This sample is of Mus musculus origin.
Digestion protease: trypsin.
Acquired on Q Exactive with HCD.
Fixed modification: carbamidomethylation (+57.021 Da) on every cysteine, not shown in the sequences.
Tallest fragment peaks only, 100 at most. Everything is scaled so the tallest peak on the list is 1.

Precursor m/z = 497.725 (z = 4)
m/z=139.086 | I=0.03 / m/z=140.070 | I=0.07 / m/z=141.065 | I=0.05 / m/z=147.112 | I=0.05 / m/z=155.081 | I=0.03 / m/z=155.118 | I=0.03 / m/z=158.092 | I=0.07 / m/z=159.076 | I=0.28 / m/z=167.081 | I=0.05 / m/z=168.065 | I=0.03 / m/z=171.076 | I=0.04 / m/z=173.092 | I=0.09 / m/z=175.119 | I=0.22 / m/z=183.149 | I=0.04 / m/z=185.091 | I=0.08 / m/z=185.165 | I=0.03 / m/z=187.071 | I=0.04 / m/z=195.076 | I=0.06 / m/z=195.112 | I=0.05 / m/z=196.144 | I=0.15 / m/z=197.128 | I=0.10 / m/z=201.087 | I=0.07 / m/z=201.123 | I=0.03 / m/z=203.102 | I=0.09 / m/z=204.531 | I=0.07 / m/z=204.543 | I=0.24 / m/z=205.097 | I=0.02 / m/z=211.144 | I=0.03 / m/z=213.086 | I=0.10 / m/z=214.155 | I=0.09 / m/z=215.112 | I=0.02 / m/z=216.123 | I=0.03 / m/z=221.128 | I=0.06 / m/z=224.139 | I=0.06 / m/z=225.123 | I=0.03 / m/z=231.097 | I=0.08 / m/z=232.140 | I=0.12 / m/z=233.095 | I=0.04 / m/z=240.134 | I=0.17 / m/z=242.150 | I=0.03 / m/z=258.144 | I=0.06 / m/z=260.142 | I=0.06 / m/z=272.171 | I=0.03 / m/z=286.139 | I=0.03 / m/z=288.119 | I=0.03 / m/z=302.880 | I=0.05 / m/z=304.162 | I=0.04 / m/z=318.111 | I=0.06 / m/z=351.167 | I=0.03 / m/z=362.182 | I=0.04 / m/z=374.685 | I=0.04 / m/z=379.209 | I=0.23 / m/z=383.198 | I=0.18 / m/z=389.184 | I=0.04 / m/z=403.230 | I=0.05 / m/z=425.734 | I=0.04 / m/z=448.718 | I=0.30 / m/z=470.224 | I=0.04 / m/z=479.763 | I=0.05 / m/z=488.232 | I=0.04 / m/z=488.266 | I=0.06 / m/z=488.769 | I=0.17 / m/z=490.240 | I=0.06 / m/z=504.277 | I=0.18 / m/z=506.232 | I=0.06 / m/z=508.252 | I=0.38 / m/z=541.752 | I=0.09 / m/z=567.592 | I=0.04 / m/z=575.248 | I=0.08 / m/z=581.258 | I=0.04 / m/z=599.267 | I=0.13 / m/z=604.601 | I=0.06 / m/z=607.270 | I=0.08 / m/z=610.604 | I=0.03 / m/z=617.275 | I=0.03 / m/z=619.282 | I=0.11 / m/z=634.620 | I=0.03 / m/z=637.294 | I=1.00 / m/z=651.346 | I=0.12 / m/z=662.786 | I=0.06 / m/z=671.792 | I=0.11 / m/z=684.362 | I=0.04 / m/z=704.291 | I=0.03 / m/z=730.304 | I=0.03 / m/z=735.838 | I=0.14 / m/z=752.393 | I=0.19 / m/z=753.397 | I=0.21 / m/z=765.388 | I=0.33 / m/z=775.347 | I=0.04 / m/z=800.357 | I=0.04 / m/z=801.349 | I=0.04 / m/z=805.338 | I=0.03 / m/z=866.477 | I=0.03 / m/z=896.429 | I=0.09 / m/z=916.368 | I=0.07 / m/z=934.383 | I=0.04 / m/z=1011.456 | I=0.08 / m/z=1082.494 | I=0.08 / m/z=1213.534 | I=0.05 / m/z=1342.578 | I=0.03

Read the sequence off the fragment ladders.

Precursor at m/z 497.725 and 4+, hence neutral mass 1986.871 Da.

Starting from water plus a proton (19.018), the y series reads from the C-terminus:
y1 175.119: +156.101 = R
y2 232.140: +57.021 = G
y3 379.209: +147.069 = F
y4 508.252: +129.043 = E
y5 637.294: +129.042 = E
y6 765.388: +128.094 = K
y7 896.429: +131.041 = M
y8 1011.456: +115.027 = a gap consistent with D
y9 1082.494: +71.038 = A
y10 1213.534: +131.040 = M
y11 1342.578: +129.044 = E
From the final y ion to the full peptide (MH+): 645.30 = a gap of unknown composition

From a start of one proton (1.007), the b ions read from the N-terminal end:
b2 159.076: +158.069 = a gap (could be A + S, or G + T, in either order)
b3 288.119: +129.043 = E
b? 775.347: +487.228 = a gap of unknown composition

Across the two ladders, b 288.119 to the complement of y 1342.578: 358.19 = a gap of unknown composition

The steps fix <gap 158.069>E<gap 358.19>EMA<gap 115.027>MKEEFGR, where a mass stands for residues that they leave open.

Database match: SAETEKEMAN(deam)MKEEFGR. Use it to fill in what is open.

- SA: calculated 158.069, observed 158.069
- TEK: calculated 358.185, observed 358.19
- N(deam): calculated 115.027, observed 115.027
The whole peptide comes to 1986.866 Da, against 1986.871 measured.

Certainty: 99%
Fragment matches: 637.294: y5+; 508.252: y4+; 765.388: y6+; 448.718: y7++; 159.076: b2+; 379.209: y3+; 175.119: y1+; 383.198: y6++; 240.134: int EK-H2O; 735.838: y12++; 232.140: y2+; 619.282: y5-H2O+; 671.792: y11++; 213.086: int ET-H2O; 896.429: y7+; 173.092: int AE-CO; 203.102: int ET-CO; 541.752: y9++; 607.270: y10++; 1011.456: y8+; 1082.494: y9+; 231.097: int ET; 201.087: int AE; 158.092: y1-NH3+; 662.786: y11-H2O++; 258.144: int EK; 490.240: y4-H2O+; 260.142: int MK; 318.111: int MAN(deam); 506.232: y8++; 1213.534: y10+; 141.065: b2-H2O+; 362.182: y3-NH3+; 187.071: int AN(deam); 374.685: y6-NH3++; 567.592: y14+++; 775.347: b7+; 389.184: int KEM; 800.357: y13++; 488.232: int ETEK; 1342.578: y11+; 805.338: b14++; 610.604: y15+++; 288.119: b3+; 205.097: int FG; 215.112: y2-NH3+